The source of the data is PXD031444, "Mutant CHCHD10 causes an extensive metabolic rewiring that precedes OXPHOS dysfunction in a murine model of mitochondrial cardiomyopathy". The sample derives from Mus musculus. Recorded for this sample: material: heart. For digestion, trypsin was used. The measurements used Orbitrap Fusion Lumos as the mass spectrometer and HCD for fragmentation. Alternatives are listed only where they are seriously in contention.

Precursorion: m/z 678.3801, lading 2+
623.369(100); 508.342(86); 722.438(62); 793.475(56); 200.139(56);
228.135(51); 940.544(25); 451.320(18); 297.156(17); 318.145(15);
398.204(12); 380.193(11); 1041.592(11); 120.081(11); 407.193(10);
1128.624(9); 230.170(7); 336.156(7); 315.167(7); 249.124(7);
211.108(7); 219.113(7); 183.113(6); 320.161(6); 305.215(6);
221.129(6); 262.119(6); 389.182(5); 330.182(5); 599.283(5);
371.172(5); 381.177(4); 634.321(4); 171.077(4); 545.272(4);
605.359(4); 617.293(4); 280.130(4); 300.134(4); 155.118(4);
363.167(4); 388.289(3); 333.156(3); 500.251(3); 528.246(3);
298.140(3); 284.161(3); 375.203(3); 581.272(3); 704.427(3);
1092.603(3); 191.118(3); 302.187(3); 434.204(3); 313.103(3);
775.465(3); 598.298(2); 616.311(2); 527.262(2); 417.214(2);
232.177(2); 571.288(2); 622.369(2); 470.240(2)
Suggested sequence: NLSTFAVDGK[+304.2071] (99%)
Mods: a TMTpro tag on K10
Molecular formula: C54[13C]7H99N13[15N]2O19
Calculated monoisotopic mass: 1354.7417 Da
Mass error: +2.9 ppm
Share of listed intensity explained: 84%
Cleavages seen: 8 of 9
Precursor neutral mass: 1354.746 Da
Explained peaks: y1 451.320 | y2 508.342 | y3 623.369 | y4 722.438 | y5 793.475 | y6 940.544 | y7 1041.592 | y8 1128.624 | b2 228.135 | b3 315.167 | b6 634.321 | y3-H2O 605.359 | y4-H2O 704.427 | y5-H2O 775.465 | b2-NH3 211.108 | b3-H2O 297.156 | b3-NH3 298.140 | b4-H2O 398.204 | b5-H2O 545.272 | b6-H2O 616.311 | b6-NH3 617.293 | a2 200.139 | int(FA-CO) 191.118 | int(FA) 219.113 | int(TF-CO) 221.129 | int(TF) 249.124 | int(STF-H2O) 318.145 | int(TFA) 320.161 | int(STF) 336.156 | int(STFA) 407.193 | Imm-F 120.081 | intact tag 305.215